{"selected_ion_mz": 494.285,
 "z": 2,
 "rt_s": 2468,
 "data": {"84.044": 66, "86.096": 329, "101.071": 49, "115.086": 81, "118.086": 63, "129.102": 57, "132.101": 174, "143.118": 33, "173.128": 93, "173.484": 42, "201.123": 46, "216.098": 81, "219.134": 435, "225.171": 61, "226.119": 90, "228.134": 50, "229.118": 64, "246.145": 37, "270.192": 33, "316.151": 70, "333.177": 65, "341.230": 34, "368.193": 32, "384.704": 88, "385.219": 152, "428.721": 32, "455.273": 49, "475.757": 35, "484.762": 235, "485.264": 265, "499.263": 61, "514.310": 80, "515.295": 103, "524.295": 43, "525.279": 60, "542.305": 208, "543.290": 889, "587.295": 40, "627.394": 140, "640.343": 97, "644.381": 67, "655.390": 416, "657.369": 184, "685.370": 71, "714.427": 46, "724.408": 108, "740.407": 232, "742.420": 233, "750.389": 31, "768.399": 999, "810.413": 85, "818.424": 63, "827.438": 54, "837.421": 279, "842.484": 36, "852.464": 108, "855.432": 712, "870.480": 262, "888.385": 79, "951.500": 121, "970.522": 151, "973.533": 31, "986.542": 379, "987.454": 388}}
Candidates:
1) RLANSISQV 99%
Molecular formula: C41H74N14O14
Monoisotopic mass: 986.5509 Da
Explained intensity: 31%
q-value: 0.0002
Protein match: Tripartite motif-containing protein 66 (TRIM66, O15016)
Species: Homo sapiens
Stretches of unproven order: R1-L2
Fragment assignments:
219.134 b4-H2O^2
655.390 b6
86.096 immonium L/I
870.480 b8
742.420 b7
542.305 b5
627.394 a6
852.464 b8-H2O
724.408 b7-H2O
514.310 a5
316.151 y3-NH3
84.044 immonium Q-NH3
333.177 y3
229.118 y2-NH3
118.086 y1
525.279 b5-NH3
228.134 y2-H2O
101.071 immonium Q
455.273 b4
714.427 a7
524.295 b5-H2O
246.145 y2
842.484 a8
341.230 b3
270.192 b2
Further peaks fit a co-eluting peptide: RLDTGPQSL/2 at m/z 493.77, with y1 132.101, b3 385.219, b5 543.290, b6 640.343, b7 768.399, b8 855.432

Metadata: The sample is from Homo sapiens. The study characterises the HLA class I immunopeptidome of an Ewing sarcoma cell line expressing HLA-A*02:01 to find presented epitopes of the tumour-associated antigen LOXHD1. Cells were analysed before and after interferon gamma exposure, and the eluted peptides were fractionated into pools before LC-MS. The sample: run type: fraction series; strain: SK-N-MC expressing HLA-A*02:01; material: cells; health: Ewing sarcoma; treatment: untreated; extract: HLA class I peptides (bb7.2 immunoprecipitation); fraction: 4. Protease digestion: not performed. The mass spectrometer used for acquisition was Orbitrap Fusion.